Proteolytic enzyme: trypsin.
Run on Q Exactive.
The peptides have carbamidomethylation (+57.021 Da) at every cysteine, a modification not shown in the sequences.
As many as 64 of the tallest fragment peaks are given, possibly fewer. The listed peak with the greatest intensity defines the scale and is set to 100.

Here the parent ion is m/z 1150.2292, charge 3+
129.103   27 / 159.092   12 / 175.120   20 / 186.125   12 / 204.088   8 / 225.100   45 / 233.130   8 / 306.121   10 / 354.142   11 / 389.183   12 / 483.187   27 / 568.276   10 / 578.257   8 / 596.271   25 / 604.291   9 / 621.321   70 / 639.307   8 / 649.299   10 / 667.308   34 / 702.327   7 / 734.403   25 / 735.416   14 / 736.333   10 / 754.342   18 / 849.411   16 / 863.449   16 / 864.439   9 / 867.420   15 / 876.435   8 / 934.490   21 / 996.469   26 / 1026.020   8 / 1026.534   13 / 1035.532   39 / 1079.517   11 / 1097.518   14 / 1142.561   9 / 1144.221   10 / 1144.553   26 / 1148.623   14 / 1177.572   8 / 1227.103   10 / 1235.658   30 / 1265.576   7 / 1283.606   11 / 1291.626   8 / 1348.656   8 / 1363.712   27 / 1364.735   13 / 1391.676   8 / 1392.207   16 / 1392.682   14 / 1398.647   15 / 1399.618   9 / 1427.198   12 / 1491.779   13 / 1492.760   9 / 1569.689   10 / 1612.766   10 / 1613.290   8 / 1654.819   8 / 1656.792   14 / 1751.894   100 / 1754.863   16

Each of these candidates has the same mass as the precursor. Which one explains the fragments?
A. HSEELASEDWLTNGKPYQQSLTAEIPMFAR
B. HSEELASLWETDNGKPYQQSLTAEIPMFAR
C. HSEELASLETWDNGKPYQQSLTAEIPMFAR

Option C. Matched b and y fragment ions: 25 for A, 27 for B and 30 for C.

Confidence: 0.99
Labelled peaks:
immonium W: 159.09
y1: 175.12
internal-GK: 186.13
b2: 225.10
b3: 354.14
internal-PYQ: 389.18
b4: 483.19
a5: 568.28
b5-H2O: 578.26
b5: 596.27
y5-NH3: 604.29
y5: 621.32
b6-H2O: 649.30
b6: 667.31
y6: 734.40
b7-H2O: 736.33
b7: 754.34
b8-H2O: 849.41
y7: 863.45
b8: 867.42
y15++: 876.44
y8: 934.49
b9: 996.47
y18++: 1026.02
y9: 1035.53
b10-H2O: 1079.52
b10: 1097.52
prec-H2O+++: 1144.22
prec-NH3+++: 1144.55
y10: 1148.62
y21++: 1227.10
y11: 1235.66
b11-H2O: 1265.58
b11: 1283.61
y22++: 1291.63
y12: 1363.71
y24++: 1391.68
b12: 1398.65
y25++: 1427.20
y13: 1491.78
b14: 1569.69
y28++: 1612.77
y14: 1654.82
y15: 1751.89